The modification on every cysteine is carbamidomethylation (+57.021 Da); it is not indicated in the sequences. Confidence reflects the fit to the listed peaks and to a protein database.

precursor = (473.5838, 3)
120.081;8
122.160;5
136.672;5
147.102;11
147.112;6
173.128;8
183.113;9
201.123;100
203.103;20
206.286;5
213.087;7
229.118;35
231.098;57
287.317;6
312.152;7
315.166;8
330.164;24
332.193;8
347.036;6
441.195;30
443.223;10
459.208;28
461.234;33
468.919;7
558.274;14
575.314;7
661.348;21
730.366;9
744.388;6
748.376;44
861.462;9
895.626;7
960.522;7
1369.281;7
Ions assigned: 147.112 y1, 201.123 a2, 203.103 int(TE-CO), 213.087 int(TE-H2O), 229.118 b2, 231.098 int(TE), 312.152 b3-H2O, 315.166 y3-NH3, 330.164 b3, 332.193 y3, 441.195 b4-H2O, 443.223 y4-H2O, 459.208 b4, 461.234 y4, 558.274 b5, 661.348 y6, 730.366 y7-H2O, 748.376 y7, 861.462 y8, 960.522 y9
Best hit: DITEVISSLENAK
Assignment confidence: 0.99
Calculated monoisotopic mass: 1417.7300 Da
Precursor mass error: -0.3 ppm
Matched intensity: 83%
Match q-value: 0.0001
Organism: Macaca mulatta
Order taken from the database: D1-I2, S8-L9, N11-A12

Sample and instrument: Source organism: Macaca mulatta. The protease here was trypsin. Fragmentation by HCD; spectra measured on Q Exactive.